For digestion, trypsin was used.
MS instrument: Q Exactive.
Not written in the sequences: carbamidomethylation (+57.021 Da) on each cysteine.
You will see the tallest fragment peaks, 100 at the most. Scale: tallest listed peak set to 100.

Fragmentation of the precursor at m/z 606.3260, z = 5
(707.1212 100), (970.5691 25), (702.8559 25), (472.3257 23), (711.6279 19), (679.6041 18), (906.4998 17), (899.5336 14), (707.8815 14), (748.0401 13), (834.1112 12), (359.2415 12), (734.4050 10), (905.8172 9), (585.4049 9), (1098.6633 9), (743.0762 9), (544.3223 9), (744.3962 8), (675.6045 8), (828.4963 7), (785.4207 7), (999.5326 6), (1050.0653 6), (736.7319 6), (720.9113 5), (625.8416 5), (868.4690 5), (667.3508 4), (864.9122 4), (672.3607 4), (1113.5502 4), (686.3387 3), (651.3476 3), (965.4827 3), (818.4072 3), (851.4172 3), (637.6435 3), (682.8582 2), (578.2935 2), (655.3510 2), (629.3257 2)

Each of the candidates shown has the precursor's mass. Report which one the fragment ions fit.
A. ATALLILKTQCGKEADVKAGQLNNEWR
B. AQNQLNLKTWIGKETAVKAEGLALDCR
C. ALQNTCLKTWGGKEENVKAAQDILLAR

Pick C, ALQNTCLKTWGGKEENVKAAQDILLAR. Matched b and y ions by option: 0 for A, 0 for B and 16 for C.

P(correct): 99%
Fragment assignments: 359.24 -> y3, 472.33 -> y4, 585.40 -> y5, 720.91 -> y13(2+), 743.08 -> y20(3+), 785.42 -> y14(2+), 828.50 -> y7, 834.11 -> y22(3+), 899.53 -> y8, 905.82 -> y24(3+), 906.50 -> y17(2+), 965.48 -> b17(2+), 970.57 -> y9, 999.53 -> y18(2+), 1050.07 -> y19(2+), 1098.66 -> y10